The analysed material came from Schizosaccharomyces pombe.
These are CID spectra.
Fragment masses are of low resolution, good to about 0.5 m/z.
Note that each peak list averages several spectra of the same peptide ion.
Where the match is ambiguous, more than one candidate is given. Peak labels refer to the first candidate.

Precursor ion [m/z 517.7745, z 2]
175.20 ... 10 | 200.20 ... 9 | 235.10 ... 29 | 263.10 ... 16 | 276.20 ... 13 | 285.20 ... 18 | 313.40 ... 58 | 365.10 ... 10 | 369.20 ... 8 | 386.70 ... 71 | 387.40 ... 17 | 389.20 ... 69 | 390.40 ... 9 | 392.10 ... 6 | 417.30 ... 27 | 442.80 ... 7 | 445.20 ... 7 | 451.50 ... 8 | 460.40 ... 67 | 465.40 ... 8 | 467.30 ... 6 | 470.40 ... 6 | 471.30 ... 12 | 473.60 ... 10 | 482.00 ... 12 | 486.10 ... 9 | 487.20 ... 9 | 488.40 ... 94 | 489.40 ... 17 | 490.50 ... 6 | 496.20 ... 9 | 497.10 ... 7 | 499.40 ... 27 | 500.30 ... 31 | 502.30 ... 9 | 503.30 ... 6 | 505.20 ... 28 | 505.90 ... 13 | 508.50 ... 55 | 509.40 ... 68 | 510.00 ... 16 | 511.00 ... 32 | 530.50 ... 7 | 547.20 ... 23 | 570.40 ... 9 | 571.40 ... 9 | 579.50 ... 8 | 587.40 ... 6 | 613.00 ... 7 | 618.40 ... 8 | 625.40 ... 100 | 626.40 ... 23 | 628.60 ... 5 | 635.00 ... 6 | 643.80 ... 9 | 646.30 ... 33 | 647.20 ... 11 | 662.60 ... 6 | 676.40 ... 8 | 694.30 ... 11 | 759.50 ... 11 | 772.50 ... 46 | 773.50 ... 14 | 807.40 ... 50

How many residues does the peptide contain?
A total of 8 residues.

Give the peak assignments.
175.20 -> y1 | 276.20 -> y2 | 389.20 -> y3 | 488.40 -> y4 | 625.40 -> y5 | 313.40 -> y5++ | 772.50 -> y6 | 386.70 -> y6++ | 460.40 -> y7++ | 263.10 -> b2 | 547.20 -> b4 | 646.30 -> b5 | 759.50 -> b6 | 470.40 -> y4-H2O | 471.30 -> y4-NH3 | 392.10 -> b3-H2O | 235.10 -> a2 | 618.40 -> a5 | 508.50 -> precursor-H2O++ | 390.40 -> y3 isotope | 489.40 -> y4 isotope | 626.40 -> y5 isotope | 647.20 -> b5 isotope | 773.50 -> y6 isotope

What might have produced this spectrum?
  DFFHVLTR, 0.99

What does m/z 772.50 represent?
Ion y6 is the peak at m/z 772.50: the last 6 residues (FHVLTR), charge 1+.